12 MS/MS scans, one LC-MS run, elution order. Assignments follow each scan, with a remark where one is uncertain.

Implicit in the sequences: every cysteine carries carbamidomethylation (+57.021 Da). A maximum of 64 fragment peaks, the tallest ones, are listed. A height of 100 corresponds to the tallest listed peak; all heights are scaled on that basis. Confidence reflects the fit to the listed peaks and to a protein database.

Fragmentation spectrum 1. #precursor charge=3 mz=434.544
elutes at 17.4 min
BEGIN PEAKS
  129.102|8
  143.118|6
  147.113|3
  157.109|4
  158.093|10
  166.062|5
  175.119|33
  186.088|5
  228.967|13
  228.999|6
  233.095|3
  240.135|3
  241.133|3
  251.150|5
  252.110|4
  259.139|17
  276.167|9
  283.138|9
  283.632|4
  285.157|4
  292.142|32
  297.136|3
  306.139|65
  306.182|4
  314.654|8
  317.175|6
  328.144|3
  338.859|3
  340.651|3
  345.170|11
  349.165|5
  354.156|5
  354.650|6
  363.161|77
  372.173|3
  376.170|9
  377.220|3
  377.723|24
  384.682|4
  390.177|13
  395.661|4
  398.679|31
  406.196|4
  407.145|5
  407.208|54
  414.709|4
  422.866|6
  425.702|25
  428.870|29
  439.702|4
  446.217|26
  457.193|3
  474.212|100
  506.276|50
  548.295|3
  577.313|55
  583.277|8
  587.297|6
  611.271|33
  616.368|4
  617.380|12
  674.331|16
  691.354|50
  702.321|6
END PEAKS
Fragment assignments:
276.167,y2 +SR[+14.0157]
407.208,y3 +M
506.276,y4 +V
577.313,y5 +A
691.354,y6 +N
414.709,y7^2 +H
345.170,b3 +RGM
474.212,b4 +E
611.271,b5 +H
306.139,b5^2
363.161,b6^2 +N
398.679,b7^2 +A
259.139,y2-NH3
390.177,y3-NH3
674.331,y6-NH3
406.196,y7-NH3^2
328.144,b3-NH3
297.136,b5-H2O^2
354.156,b6-H2O^2
354.650,b6-NH3^2
439.702,b8-NH3^2
317.175,a3
446.217,a4
583.277,a5
428.870,precursor-NH3^3
158.093,internal NA-CO
186.088,internal NA
252.110,internal HN
285.157,internal NAV
What it could be: {"RGMEHNAVMSR[+14.0157]": "outside chance"}

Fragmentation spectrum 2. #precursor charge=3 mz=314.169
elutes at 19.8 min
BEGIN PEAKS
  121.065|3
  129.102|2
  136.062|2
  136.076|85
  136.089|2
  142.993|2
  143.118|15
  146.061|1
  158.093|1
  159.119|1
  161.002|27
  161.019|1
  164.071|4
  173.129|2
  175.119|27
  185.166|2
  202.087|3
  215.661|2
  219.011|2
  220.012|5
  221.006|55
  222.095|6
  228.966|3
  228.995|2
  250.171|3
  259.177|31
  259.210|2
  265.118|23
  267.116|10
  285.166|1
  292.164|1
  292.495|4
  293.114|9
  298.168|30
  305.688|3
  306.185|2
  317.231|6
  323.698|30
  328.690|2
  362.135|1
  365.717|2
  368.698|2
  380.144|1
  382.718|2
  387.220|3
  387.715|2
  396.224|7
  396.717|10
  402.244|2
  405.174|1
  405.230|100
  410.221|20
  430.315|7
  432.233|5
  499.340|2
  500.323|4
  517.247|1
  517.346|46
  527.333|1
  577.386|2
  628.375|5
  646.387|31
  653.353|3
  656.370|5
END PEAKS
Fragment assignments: no ion series assigned
What it could be: no confident match

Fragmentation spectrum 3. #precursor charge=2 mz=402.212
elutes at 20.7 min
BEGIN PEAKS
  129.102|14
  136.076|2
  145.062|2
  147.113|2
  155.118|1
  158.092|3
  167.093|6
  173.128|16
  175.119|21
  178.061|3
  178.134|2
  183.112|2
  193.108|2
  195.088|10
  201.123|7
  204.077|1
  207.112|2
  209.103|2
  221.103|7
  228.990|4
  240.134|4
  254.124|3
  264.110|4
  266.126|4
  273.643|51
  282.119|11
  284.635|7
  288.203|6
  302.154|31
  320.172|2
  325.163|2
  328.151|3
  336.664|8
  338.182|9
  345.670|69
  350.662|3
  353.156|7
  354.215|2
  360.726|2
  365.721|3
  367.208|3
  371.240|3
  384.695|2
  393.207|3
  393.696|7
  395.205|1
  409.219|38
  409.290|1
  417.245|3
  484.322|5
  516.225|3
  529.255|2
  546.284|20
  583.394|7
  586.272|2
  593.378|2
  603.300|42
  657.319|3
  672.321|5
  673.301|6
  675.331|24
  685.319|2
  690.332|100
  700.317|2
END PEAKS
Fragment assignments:
175.119,y1 +R
338.182,y2 +Y
409.219,y3 +A
546.284,y4 +H
273.643,y4^2
603.300,y5 +G
302.154,y5^2
690.332,y6 +S
345.670,y6^2
201.123,b2 +IS
395.205,b4 +GH
158.092,y1-NH3
320.172,y2-H2O
529.255,y4-NH3
586.272,y5-NH3
672.321,y6-H2O
673.301,y6-NH3
336.664,y6-H2O^2
183.112,b2-H2O
240.134,b3-H2O
173.128,a2
367.208,a4
393.207,precursor-H2O^2
393.696,precursor-NH3^2
145.062,internal SG
167.093,internal GH-CO
195.088,internal GH
209.103,internal HA
264.110,internal SGH-H2O
266.126,internal GHA
282.119,internal SGH
353.156,internal SGHA
136.076,imm. Y
What it could be: {"ISGHAYR": "secure"}
Monoisotopic mass: 802.4086 Da | Cleavage: one end was not made by the enzyme

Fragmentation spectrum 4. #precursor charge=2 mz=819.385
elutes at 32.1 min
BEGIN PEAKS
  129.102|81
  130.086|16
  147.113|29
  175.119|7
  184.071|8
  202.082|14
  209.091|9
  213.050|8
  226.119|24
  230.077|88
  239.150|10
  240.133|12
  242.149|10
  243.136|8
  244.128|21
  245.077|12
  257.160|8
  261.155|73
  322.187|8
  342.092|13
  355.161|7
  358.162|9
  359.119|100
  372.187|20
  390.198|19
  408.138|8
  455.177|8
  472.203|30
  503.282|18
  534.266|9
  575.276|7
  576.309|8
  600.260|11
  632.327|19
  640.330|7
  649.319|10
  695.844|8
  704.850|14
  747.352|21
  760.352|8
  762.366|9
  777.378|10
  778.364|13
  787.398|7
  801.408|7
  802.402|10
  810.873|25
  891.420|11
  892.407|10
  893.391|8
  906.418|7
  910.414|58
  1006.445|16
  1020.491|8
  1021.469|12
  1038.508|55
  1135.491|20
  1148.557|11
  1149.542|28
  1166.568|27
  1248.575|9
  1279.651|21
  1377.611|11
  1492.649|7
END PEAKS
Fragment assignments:
147.113,y1 +K
261.155,y2 +N
390.198,y3 +E
503.282,y4 +L
632.327,y5 +E
747.352,y6 +D
910.414,y7 +Y
1038.508,y8 +K
1166.568,y9 +Q
1279.651,y10 +L
640.330,y10^2
704.850,y11^2 +E
762.366,y12^2 +N[+0.9840]
230.077,b2 +NN[+0.9840]
359.119,b3 +E
472.203,b4 +L
600.260,b5 +Q
891.420,b7 +KY
1006.445,b8 +D
1135.491,b9 +E
1248.575,b10 +L
1377.611,b11 +E
129.102,y1-H2O
130.086,y1-NH3
244.128,y2-NH3
372.187,y3-H2O
892.407,y7-H2O
893.391,y7-NH3
1020.491,y8-H2O
1148.557,y9-H2O
1149.542,y9-NH3
575.276,y9-NH3^2
695.844,y11-H2O^2
213.050,b2-NH3
342.092,b3-NH3
455.177,b4-NH3
202.082,a2
810.873,precursor-NH3^2
242.149,internal LQ
243.136,internal EL
245.077,internal N[+0.9840]E
257.160,internal QK
358.162,internal N[+0.9840]EL
408.138,internal YDE
What it could be: {"NN[+0.9840]ELQKYDELENK": "probable", "N[+0.9840]NELQKYDELENK": "outside chance"}
The fragments leave the site open.
Monoisotopic mass: 1636.7580 Da

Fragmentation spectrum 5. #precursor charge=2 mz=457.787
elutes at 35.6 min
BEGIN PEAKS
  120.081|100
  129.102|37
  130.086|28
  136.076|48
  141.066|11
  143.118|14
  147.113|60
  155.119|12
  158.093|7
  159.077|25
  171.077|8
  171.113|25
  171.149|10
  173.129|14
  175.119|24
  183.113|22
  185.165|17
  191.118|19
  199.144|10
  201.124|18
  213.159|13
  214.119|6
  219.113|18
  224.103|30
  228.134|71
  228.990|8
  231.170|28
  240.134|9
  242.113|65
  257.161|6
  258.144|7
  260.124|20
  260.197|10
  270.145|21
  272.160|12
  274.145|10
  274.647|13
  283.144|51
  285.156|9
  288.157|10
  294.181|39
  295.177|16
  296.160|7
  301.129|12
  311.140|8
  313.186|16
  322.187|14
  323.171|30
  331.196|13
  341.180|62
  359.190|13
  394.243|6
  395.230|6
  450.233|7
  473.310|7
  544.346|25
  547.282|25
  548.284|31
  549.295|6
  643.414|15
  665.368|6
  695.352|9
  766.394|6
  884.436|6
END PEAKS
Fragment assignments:
147.113,y1 +K
260.197,y2 +L
473.310,y5 +GGV
544.346,y6 +A
643.414,y7 +V
159.077,b2 +TG
272.160,b3 +L
129.102,y1-H2O
130.086,y1-NH3
141.066,b2-H2O
What it could be: {"TGLVAGGVLK": "probable"}
Monoisotopic mass: 913.5597 Da | Cleavage: one end was not made by the enzyme

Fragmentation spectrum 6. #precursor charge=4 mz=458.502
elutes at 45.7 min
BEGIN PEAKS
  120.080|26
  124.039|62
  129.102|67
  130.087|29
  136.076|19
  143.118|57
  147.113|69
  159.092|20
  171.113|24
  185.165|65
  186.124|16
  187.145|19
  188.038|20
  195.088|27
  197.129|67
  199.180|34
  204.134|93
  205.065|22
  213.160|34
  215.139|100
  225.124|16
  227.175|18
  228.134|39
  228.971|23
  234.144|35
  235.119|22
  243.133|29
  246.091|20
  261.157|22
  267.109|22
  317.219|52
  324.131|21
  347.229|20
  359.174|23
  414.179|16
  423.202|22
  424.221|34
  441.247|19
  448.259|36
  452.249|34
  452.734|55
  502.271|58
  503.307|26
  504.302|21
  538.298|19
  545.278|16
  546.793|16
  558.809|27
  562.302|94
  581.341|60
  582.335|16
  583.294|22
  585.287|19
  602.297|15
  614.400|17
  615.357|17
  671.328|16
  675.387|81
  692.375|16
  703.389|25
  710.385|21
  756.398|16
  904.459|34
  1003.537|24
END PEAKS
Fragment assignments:
147.113,y1 +K
347.229,y3 +TV
424.221,y7^2
904.459,y8 +G
452.734,y8^2
756.398,b8
129.102,y1-H2O
130.087,y1-NH3
359.174,y6-NH3^2
120.080,imm. F
What it could be: {"ANAVVFGPGLGLEEETVK as its M+1 isotope": "outside chance"}

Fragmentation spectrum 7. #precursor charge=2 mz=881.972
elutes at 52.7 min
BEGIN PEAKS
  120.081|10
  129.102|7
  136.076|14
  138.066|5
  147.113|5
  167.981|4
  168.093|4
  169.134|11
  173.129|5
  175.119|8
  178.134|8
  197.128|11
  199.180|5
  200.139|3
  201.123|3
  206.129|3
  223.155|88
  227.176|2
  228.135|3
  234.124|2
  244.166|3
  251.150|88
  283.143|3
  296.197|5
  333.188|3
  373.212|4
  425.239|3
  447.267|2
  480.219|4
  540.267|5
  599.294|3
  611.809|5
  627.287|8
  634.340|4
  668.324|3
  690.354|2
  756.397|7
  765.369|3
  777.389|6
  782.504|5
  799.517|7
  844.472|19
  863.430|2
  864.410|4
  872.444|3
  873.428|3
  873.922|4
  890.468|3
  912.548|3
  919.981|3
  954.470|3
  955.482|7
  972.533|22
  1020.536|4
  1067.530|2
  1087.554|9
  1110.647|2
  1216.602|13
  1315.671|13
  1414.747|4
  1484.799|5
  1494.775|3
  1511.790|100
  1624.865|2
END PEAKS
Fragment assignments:
175.119,y1 +R
333.188,y3 +SA
634.340,y6 +GMI
844.472,y8 +PL
972.533,y9 +Q
1087.554,y10 +D
1216.602,y11 +E
1315.671,y12 +V
1414.747,y13 +V
1511.790,y14 +P
756.397,y14^2
1624.865,y15 +L
251.150,b2 +HL
447.267,b4 +PV
1494.775,y14-NH3
223.155,a2
169.134,internal PV-CO
173.129,internal IS-CO
197.128,internal PV
201.123,internal IS
296.197,internal PVV
425.239,internal PVVE
540.267,internal PVVED
668.324,internal PVVEDQ
What it could be: {"HLPVVEDQPLGMISAR as its M+1 isotope": "secure"}
Monoisotopic mass: 1760.9243 Da

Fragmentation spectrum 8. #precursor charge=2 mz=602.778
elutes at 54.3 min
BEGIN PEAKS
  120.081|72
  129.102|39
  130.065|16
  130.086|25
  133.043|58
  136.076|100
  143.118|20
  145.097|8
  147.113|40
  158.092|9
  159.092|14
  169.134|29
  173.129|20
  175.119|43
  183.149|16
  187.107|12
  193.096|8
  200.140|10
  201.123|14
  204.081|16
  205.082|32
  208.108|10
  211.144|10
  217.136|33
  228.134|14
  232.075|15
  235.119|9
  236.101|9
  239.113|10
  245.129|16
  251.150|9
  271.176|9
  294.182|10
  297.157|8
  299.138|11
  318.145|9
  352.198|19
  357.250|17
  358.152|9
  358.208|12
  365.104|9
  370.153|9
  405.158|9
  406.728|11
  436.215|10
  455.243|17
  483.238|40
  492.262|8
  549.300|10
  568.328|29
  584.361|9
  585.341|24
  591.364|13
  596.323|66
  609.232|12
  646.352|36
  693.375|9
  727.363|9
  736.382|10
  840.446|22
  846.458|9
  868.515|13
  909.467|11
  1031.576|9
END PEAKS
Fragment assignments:
205.082,y2 +AD
609.232,y5 +PFC
245.129,b2 +LM
483.238,b4 +TH
596.323,b5 +L
693.375,b6 +P
840.446,b7 +F
217.136,a2
455.243,a4
568.328,a5
352.198,internal THL
370.153,internal MTH
405.158,internal PFC
120.081,imm. F
133.043,imm. C(cam)
What it could be: {"LMTHLPFCAD": "secure"}
Monoisotopic mass: 1203.5417 Da | Cleavage: one end was not made by the enzyme

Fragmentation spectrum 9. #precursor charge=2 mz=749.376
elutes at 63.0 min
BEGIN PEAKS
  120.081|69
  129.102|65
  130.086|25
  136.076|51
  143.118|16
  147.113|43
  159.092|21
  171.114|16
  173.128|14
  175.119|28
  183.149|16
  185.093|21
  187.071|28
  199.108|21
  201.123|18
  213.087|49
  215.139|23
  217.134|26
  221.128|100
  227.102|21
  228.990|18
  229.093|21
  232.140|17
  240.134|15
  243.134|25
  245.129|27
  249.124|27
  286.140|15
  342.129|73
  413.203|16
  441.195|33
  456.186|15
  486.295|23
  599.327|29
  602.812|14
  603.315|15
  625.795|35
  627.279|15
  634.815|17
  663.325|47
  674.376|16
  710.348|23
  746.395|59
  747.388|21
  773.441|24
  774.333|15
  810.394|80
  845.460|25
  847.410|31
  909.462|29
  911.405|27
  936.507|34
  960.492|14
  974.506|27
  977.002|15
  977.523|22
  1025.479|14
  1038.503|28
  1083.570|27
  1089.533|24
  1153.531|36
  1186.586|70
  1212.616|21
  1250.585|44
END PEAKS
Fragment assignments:
147.113,y1 +K
674.376,y6
773.441,y7 +V
936.507,y8 +Y
1083.570,y9 +F
1212.616,y10 +E
187.071,b2 +EG
286.140,b3 +V
129.102,y1-H2O
130.086,y1-NH3
120.081,imm. F
136.076,imm. Y
What it could be: {"EGVEFYVD[+14.0157]EVGLK": "uncertain", "EGVEFYVDE[+14.0157]VGLK": "outside chance"}
The fragments leave the site open.

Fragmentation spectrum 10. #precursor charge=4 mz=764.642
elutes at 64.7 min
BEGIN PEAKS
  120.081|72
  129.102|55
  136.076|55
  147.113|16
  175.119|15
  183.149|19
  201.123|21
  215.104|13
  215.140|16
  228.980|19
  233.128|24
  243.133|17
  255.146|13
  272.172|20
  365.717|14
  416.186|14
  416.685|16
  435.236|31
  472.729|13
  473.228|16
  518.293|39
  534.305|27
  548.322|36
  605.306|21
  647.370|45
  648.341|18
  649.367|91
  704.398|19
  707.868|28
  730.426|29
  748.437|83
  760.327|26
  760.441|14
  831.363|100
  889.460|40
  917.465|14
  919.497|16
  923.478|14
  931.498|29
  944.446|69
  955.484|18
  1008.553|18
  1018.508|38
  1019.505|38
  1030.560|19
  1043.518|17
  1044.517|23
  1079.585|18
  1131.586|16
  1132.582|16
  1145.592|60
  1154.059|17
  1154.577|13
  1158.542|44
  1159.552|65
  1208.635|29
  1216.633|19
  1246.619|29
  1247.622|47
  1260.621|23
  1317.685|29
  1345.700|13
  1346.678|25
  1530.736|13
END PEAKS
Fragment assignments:
175.119,y1 +R
272.172,y2 +P
435.236,y3 +Y
1260.621,y21^2
534.305,b4
748.437,b6 +IT
1008.553,b8 +PY
1079.585,b9 +A
1208.635,b10 +E
255.146,y2-NH3
730.426,b6-H2O
365.717,b6-H2O^2
120.081,imm. F
136.076,imm. Y
What it could be: {"RTYIITPYAEFIFKDPEGNVTYYPR as its M+2 isotope": "probable"}
Monoisotopic mass: 3052.5335 Da

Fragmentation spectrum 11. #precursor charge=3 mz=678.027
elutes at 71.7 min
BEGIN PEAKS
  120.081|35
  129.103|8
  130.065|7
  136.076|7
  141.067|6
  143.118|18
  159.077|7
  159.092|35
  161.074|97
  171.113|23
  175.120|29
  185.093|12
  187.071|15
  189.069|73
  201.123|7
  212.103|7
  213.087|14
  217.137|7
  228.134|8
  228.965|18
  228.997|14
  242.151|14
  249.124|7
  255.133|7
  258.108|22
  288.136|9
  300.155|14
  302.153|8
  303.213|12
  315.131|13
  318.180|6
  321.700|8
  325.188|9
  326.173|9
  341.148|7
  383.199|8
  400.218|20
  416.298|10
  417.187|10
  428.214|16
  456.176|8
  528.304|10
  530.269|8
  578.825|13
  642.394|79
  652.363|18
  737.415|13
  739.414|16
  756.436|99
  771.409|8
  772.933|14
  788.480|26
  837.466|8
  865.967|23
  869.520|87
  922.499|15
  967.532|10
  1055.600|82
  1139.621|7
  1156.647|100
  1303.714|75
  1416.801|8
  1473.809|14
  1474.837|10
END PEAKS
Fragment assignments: no ion series assigned
What it could be: unknown

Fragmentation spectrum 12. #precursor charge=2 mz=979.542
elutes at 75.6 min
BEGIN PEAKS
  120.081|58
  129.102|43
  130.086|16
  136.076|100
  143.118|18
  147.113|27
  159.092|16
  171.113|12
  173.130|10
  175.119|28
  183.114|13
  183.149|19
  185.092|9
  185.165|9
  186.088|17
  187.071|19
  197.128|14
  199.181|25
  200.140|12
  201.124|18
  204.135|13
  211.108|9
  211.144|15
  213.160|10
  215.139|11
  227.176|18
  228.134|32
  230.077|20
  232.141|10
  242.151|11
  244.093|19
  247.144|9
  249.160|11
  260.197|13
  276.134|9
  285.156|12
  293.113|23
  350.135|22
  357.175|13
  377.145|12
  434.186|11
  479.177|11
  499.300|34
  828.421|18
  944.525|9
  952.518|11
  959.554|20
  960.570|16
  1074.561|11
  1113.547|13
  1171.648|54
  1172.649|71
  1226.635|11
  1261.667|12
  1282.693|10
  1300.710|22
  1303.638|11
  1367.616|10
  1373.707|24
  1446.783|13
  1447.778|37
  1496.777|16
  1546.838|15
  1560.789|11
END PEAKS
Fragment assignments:
175.119,y1 +R
232.141,y2 +G
499.300,y5 +PIG
1171.648,y11
1300.710,y12 +Q[+0.9840]
1447.778,y13 +F
1546.838,y14 +V
227.176,b2 +LI
1282.693,y12-H2O
199.181,a2
228.134,internal IGG
285.156,internal GQV
350.135,internal DYA
120.081,imm. F
136.076,imm. Y
1172.649,y11 iso1
What it could be: {"LIGQVFQ[+0.9840]PDYALLPIGGR": "secure"}
Monoisotopic mass: 1957.0673 Da

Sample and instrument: The sample: organism: Metallosphaera javensis; material: whole cells; treatment: none (host monoculture). The protein sample was treated with trypsin for digestion. Instrument: Orbitrap Exploris 480 (fragmentation by HCD).